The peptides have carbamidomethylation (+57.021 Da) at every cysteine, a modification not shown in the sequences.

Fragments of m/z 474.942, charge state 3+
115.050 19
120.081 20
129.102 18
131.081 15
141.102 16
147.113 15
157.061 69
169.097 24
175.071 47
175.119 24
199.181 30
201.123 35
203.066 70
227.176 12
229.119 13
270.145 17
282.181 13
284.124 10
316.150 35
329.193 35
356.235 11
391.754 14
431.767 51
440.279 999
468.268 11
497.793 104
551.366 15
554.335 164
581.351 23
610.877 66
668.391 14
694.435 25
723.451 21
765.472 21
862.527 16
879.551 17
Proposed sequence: SDILDPALLRPGR
P(correct): 0.99
Modifications: none
Calculated monoisotopic mass: 1421.7991 Da
Explained intensity: 91%
Backbone bonds with an ion: 9 of 12
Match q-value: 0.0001
Source protein: ATP-dependent zinc metalloprotease FtsH (hflB, A0A857DDS4)
Residues: 304-316
Protein's organism: Dehalobacter restrictus
Residues whose order the peaks leave open: L8-R10, P11-G12
Ions assigned:
ion	m/z
PA-28 internal	141.10
PA internal	169.10
a2	175.07
y1	175.12
IL-28 internal	199.18
DI-28 internal	201.12
b2	203.07
IL internal	227.18
DI internal	229.12
PAL internal	282.18
DPA internal	284.12
b3	316.15
y3	329.19
y6^2	356.24
y7^2	391.75
y8-17^2	431.77
y8^2	440.28
y4-17	468.27
y9^2	497.79
PALLR internal	551.37
y10^2	554.34
y5-17	581.35
y11^2	610.88
y12^2	668.39
y6-17	694.44
y7-17	765.47
y8-17	862.53
y8	879.55

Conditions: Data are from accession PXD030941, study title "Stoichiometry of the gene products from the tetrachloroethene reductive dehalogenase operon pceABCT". Sampled organism(s): Dehalobacter restrictus. Sonication lysis, ultracentrifugation into soluble and membrane fractions, RapiGest, reduction/alkylation, Trypsin/LysC digestion, C18 stage tip; nanoLC C18 150 min gradient on Orbitrap Exploris 480, DDA top10 HCD. Proteins were proteolysed with trypsin. Instrument: Orbitrap Exploris 480; fragmentation: HCD.